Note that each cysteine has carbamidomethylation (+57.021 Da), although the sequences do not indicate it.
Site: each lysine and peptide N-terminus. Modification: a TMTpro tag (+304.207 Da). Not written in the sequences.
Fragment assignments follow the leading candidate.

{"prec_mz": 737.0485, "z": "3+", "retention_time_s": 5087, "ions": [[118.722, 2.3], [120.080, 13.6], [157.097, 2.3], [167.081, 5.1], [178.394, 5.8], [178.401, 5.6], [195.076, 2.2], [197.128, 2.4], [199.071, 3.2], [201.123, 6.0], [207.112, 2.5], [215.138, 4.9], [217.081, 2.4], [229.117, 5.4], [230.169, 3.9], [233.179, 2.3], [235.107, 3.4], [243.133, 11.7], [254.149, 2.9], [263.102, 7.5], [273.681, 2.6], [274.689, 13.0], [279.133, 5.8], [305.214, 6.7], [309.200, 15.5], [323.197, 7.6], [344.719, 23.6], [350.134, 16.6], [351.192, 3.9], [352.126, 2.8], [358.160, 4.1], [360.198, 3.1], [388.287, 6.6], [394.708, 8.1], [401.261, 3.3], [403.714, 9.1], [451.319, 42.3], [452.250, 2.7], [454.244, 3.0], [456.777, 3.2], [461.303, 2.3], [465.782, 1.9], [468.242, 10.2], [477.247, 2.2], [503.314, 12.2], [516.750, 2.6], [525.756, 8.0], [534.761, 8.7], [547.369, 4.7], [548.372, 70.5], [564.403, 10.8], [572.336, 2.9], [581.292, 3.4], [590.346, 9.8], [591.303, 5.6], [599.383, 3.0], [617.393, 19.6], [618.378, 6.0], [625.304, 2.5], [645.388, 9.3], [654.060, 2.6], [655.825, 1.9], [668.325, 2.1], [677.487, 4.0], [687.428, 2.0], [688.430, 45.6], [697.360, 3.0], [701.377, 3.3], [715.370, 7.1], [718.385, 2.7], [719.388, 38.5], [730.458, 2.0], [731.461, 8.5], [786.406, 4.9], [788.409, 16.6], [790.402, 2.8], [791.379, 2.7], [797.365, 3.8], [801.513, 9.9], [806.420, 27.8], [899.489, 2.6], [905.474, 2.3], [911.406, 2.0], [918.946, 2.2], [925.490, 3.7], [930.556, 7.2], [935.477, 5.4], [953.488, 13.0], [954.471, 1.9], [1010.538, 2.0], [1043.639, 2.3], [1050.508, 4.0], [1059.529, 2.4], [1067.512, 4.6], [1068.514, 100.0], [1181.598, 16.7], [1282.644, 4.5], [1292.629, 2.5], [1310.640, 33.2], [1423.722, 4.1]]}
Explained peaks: 120.080 imm(F) | 199.071 int. SE-H2O | 201.123 int. DL-CO | 207.112 int. SF-CO | 215.138 int. LE-CO | 217.081 int. SE | 229.117 int. DL | 235.107 int. SF | 243.133 int. LE | 263.102 int. FD | 274.689 y2(2+) | 305.214 whole tag | 309.200 y3-H3PO4(2+) | 344.719 y4-H3PO4(2+) | 350.134 int. SFD | 352.126 int. LAS(+79.97) | 358.160 int. DLE | 401.261 y5-H3PO4(2+) | 451.319 y1 | 465.782 y6-H3PO4(2+) | 503.314 b2 | 548.372 y2 | 572.336 b3-H2O | 590.346 b3 | 617.393 y3-H3PO4 | 688.430 y4-H3PO4 | 697.360 y3-H2O | 701.377 b4-H2O | 715.370 y3 | 719.388 b4 | 786.406 y4 | 788.409 b5-H2O | 801.513 y5-H3PO4 | 806.420 b5 | 899.489 y5 | 925.490 a6 | 930.556 y6-H3PO4 | 935.477 b6-H2O | 953.488 b6 | 1043.639 y7-H3PO4 | 1050.508 b7-H2O | 1068.514 b7 | 1181.598 b8 | 1282.644 a9 | 1292.629 b9-H2O | 1310.640 b9 | 1423.722 b10
Potential peptides:
1. PTSESFDLELAS(+79.97)PK (prob. 0.99)
Modified residues: phosphorylation on S12
Chemical formula: C83[13C]14H156N17[15N]4O34P
Protein: Dedicator of cytokinesis protein 2 (DOCK2, Q92608)
Species: Homo sapiens
Neutral mass: 2208.124 Da

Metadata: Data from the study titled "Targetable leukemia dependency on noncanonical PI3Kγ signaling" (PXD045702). This one is from Homo sapiens. Sample conditions: extract: phosphopeptide enrichment (Fe-NTA). Digestion: trypsin. Spectra were recorded on Orbitrap Fusion Lumos using HCD fragmentation.